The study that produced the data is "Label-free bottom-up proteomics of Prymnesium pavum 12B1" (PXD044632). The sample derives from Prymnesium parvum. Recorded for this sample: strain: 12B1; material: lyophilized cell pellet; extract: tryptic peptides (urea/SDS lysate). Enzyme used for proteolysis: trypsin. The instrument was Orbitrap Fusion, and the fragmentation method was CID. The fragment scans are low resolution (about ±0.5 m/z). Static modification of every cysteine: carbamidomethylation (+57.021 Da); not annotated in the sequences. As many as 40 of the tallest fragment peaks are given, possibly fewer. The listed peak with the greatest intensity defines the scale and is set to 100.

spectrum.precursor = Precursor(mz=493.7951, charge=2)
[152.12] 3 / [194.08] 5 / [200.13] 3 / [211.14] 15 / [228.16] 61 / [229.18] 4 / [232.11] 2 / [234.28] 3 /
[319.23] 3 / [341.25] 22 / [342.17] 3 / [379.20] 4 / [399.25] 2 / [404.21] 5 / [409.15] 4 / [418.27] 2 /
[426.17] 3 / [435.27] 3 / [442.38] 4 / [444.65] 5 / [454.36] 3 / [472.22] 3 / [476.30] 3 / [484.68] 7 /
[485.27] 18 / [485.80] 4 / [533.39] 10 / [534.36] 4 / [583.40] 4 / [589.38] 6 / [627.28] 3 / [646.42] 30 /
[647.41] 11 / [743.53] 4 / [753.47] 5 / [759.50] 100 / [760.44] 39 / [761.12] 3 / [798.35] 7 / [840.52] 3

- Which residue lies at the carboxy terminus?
  K (lysine).

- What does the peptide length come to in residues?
  Residues: 9.

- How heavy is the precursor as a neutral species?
  Neutral mass = 2 × (m/z − 1.00728) = 985.576 Da.

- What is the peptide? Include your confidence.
  VQLLEGLSK - 0.99

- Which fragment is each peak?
    234.28 y2
  404.21 y4
  533.39 y5
  646.42 y6
  759.50 y7
  228.16 b2
  341.25 b3
  454.36 b4
  583.40 b5
  753.47 b7
  840.52 b8
  211.14 b2-NH3
  200.13 a2
  534.36 y5 13C
  647.41 y6 13C
  760.44 y7 13C

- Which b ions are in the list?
  b2, b3, b4, b5, b7 and b8.

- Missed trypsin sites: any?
  No.